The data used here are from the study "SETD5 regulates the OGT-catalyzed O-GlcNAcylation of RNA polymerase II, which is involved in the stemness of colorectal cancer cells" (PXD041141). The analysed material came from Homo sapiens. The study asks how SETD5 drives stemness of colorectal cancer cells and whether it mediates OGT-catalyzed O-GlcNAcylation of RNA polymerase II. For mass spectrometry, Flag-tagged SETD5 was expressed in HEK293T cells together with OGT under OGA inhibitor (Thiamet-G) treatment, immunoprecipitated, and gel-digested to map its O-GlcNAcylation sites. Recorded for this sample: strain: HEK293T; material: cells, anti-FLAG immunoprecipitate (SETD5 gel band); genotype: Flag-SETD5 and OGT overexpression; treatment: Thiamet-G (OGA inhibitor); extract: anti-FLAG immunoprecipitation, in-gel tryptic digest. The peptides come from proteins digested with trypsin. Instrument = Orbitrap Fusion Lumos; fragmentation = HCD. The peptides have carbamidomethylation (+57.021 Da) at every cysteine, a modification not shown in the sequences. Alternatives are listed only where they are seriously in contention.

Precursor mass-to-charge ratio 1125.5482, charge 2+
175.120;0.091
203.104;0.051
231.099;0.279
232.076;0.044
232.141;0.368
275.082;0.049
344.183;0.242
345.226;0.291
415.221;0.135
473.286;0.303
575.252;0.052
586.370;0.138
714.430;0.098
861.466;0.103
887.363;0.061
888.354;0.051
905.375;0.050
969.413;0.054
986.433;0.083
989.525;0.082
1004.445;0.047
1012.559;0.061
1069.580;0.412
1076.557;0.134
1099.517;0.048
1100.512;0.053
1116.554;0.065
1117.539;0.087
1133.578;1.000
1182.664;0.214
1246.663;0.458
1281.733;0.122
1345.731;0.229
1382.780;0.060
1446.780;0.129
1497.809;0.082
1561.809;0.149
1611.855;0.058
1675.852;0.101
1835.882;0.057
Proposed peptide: TELACNN(deam)TVIGSQM(ox)QLQLGR [fairly confident] or TELACN(deam)NTVIGSQM(ox)QLQLGR [doubtful]
The peaks do not settle the modification site.
Modifications: deamidation on N7 and oxidation on M14
Monoisotopic mass: 2249.0780 Da
Mass error: +1.7 ppm
Bonds covered: 18 of 19
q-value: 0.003
Species: Homo sapiens
Residues the ladder does not order: T1-E2
Ion assignments under the best match: 175.12: y1 | 203.10: a2 | 231.10: b2 | 232.08: internal AC | 232.14: y2 | 275.08: internal CN | 344.18: b3 | 345.23: y3 | 415.22: b4 | 473.29: y4 | 575.25: b5 | 586.37: y5 | 714.43: y6 | 861.47: y7 | 887.36: b8-18 | 905.38: b8 | 986.43: b9-18 | 989.53: y8 | 1004.45: b9 | 1012.56: y9-64 | 1069.58: y10-64 | 1076.56: y9 | 1099.52: b10-18 | 1100.51: b10-18 iso1 | 1116.55: precursor-18^2 | 1133.58: y10 | 1182.66: y11-64 | 1246.66: y11 | 1281.73: y12-64 | 1345.73: y12 | 1382.78: y13-64 | 1446.78: y13 | 1497.81: y14-64 | 1561.81: y14 | 1611.86: y15-64 | 1675.85: y15 | 1835.88: y16